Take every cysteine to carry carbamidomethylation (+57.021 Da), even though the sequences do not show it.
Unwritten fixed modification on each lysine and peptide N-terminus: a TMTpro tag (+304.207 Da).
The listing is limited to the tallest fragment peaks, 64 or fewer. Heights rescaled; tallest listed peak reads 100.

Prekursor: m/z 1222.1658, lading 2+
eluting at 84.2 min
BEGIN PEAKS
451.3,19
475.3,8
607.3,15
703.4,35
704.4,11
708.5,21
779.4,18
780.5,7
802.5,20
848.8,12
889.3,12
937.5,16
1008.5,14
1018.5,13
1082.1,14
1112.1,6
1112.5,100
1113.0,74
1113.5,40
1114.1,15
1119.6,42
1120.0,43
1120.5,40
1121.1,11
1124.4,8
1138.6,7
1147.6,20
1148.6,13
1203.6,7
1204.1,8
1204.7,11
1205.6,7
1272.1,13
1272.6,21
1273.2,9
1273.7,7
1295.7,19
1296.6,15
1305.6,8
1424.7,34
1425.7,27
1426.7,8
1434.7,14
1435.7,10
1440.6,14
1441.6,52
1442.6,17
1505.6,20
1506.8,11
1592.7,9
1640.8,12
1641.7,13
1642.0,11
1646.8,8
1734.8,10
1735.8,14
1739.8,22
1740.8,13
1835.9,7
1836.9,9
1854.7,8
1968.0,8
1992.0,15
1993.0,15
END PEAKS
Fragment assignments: no ion series assigned
Best hit: no confident match
Observed mass: 2442.317 Da

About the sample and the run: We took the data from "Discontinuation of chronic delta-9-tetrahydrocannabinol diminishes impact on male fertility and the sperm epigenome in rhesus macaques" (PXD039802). Sample species: Macaca mulatta. Sample conditions: run type: fraction series; material: seminal fluid; mixed conditions: pre-THC, moderate THC, heavy THC and post-discontinuation samples plus pooled reference. Peptides were generated by digestion with trypsin. Source instrument: Orbitrap Fusion. Fragment m/z values are accurate only to about 0.5.